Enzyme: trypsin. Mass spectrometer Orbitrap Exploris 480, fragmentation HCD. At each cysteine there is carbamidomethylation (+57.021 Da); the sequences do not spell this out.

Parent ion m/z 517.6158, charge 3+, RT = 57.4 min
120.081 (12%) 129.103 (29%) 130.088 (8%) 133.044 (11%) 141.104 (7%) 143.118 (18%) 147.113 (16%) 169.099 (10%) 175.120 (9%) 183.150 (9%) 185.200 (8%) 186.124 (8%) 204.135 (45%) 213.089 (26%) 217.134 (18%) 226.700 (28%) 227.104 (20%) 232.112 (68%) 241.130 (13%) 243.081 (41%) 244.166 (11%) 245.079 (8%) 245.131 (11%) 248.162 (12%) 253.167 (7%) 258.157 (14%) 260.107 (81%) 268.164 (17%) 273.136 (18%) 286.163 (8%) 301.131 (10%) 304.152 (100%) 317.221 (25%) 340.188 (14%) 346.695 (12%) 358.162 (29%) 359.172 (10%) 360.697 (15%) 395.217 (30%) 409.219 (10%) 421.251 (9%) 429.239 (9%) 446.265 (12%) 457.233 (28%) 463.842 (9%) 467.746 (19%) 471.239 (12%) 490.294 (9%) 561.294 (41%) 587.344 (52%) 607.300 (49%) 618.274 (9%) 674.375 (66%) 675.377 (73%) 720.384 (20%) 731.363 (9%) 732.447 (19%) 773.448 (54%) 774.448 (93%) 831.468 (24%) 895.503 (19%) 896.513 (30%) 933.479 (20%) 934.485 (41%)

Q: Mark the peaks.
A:
- 120.081: imm F
- 129.103: y1-H2O+
- 130.088: y1-NH3+
- 147.113: y1+
- 241.130: b2-NH3+
- 248.162: y2+
- 258.157: b2+
- 304.152: b5++
- 340.188: int PEI
- 360.697: b6++
- 395.217: b3+
- 409.219: b7++
- 490.294: y4+
- 587.344: y5+
- 607.300: b5+
- 720.384: b6+
- 831.468: y7+

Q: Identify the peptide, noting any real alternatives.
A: TRHPDLPFPEITK
Assignment confidence: secure
Probably mixed in: VCVIDEIGK, charge 2, m/z 516.77; its peaks: y2+ 204.135, b2+ 260.107, y3+ 317.221, y4+ 446.265, y5+ 561.294, y6+ 674.375, y7+ 773.448, y8+ 933.479